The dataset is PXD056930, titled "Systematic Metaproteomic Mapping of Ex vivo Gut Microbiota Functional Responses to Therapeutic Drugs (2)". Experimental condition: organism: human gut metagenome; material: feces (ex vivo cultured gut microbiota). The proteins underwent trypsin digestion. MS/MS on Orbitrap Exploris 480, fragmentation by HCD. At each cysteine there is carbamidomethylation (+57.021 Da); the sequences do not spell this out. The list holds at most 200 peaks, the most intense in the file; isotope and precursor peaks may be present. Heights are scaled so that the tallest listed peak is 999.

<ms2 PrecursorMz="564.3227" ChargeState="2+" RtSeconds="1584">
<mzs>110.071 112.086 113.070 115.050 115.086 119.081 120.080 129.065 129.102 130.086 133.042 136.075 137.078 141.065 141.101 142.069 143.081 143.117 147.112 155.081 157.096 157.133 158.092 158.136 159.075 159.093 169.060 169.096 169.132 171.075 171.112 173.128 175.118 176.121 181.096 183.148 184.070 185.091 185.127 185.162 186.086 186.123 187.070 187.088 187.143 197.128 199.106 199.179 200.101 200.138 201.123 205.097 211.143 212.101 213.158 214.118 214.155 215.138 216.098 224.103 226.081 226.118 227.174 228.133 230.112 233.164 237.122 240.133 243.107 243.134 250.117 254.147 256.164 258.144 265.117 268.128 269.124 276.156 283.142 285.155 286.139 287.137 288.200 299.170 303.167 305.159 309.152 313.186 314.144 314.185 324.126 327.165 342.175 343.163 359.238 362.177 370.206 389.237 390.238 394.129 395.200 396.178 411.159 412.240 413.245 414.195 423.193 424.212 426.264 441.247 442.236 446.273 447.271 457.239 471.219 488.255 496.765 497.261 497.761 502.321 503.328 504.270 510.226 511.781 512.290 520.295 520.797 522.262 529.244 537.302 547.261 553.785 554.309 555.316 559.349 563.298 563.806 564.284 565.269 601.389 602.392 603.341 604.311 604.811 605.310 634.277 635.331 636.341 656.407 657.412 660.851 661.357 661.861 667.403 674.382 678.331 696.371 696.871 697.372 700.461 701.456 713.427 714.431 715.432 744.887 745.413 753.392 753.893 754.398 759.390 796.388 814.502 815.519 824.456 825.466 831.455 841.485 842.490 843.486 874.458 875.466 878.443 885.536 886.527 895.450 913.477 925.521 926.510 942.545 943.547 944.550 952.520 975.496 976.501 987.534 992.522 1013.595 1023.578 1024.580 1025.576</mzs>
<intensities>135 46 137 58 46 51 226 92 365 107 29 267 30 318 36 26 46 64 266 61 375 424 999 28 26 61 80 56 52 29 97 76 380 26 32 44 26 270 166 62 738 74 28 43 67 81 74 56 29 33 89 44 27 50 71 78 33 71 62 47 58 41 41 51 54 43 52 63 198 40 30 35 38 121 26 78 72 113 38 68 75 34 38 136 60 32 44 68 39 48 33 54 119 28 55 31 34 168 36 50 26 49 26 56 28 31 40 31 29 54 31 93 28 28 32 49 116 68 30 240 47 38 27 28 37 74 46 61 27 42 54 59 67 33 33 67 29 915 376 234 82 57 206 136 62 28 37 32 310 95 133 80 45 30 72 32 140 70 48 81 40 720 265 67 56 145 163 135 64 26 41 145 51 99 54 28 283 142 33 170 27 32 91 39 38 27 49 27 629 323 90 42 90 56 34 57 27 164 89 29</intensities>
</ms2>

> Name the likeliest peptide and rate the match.
NAGANVVLLEK
Certainty: 99%

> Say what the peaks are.
129.102 (y1-18) | 130.086 (y1-17) | 147.112 (y1) | 158.092 (a2) | 159.093 (a2 M+1) | 169.060 (b2-17) | 186.086 (b2) | 187.088 (b2 M+1) | 200.101 (int AGA) | 226.081 (b3-17) | 243.107 (b3) | 258.144 (y2-18) | 276.156 (y2) | 285.155 (int ANV) | 313.186 (int NVV) | 314.144 (b4) | 342.175 (int GANV) | 389.237 (y3) | 390.238 (y3 M+1) | 411.159 (b5-17) | 502.321 (y4) | 503.328 (y4 M+1) | 510.226 (b6-17) | 601.389 (y5) | 602.392 (y5 M+1) | 700.461 (y6) | 814.502 (y7) | 885.536 (y8) | 1013.595 (y10)
Probable second peptide in the scan: AAIEAAVETVR/2 at m/z 565.31, with 143.081 (b2) | 175.118 (y1) | 256.164 (b3) | 603.341 (y5) | 674.382 (y6) | 745.413 (y7) | 874.458 (y8)